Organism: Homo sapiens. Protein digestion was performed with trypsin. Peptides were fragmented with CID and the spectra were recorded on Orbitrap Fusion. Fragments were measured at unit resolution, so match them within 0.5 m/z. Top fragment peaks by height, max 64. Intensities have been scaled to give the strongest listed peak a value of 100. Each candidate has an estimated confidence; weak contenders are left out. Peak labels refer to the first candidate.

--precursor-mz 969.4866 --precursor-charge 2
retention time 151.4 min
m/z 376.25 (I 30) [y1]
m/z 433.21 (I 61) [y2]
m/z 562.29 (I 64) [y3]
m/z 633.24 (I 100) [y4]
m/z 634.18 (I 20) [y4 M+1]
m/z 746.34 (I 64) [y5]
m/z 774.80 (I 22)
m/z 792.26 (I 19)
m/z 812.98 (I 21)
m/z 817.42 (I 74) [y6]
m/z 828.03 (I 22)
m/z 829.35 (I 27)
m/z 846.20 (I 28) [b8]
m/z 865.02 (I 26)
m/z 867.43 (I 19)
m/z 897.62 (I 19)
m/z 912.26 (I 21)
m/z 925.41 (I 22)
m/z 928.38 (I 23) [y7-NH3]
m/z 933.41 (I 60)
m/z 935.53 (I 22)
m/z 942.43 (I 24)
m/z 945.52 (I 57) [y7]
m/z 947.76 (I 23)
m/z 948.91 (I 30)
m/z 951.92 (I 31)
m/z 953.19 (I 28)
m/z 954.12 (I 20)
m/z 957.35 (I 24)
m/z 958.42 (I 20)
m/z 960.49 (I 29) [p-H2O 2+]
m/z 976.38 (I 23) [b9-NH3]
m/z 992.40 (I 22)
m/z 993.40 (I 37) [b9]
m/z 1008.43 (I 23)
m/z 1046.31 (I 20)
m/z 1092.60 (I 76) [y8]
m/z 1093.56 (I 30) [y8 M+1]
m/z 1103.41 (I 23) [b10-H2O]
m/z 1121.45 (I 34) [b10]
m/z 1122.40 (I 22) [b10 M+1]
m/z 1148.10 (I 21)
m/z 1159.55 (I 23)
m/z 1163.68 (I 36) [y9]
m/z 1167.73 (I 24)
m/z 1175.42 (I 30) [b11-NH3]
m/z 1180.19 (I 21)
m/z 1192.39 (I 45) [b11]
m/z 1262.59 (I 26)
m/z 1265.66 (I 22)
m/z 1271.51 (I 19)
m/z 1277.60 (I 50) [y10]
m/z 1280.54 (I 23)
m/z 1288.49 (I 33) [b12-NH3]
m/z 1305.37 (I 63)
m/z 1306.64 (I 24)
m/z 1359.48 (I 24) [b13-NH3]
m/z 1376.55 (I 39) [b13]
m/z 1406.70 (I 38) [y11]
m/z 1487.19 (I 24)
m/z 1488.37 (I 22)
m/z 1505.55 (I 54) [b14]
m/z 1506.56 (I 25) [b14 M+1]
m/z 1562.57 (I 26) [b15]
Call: SSDEIENAFQALAEGK[+229.1629], high
Formula: C80[13C]4H133N20[15N]O31 | Precursor mass error: +0.3 ppm | Residues whose order the peaks leave open: S1-I5